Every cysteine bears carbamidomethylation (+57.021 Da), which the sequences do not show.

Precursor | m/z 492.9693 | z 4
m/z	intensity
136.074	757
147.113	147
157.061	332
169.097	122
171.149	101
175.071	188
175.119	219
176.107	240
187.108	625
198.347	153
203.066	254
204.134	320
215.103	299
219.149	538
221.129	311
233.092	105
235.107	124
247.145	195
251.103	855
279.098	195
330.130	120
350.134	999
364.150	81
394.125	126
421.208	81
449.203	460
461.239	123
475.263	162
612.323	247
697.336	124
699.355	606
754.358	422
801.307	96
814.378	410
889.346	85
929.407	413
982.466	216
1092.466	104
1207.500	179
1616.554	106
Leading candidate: SDFVVDVDYDDSHRDGK
Probability: 99%
Also possible: none
Chemical formula: C83H121N23O33
Monoisotopic mass: 1967.8497 Da
Precursor error: -0.8 ppm
Bonds covered: 12 of 16
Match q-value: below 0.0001
Order not fixed by the main ion series: S1-D2, V5-V7, R14-D15
Assignments: {"136.074": "imm Y", "147.113": "y1", "175.071": "a2", "187.108": "y2-NH3", "203.066": "b2", "204.134": "y2", "215.103": "int. VD", "219.149": "int. FV-CO", "247.145": "int. FV", "251.103": "int. DY-CO", "279.098": "int. DY", "330.130": "int. DVD", "350.134": "b3", "394.125": "int. DYD", "421.208": "a4", "449.203": "b4", "461.239": "int. DFVV", "475.263": "y4", "612.323": "y5", "699.355": "y6", "814.378": "y7", "929.407": "y8", "1092.466": "y9", "1207.500": "y10"}

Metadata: The material is from Schistosoma mansoni. Experimental condition: material: esophageal fragment; time: adult, 45 days after mouse infection. The digesting enzyme was trypsin.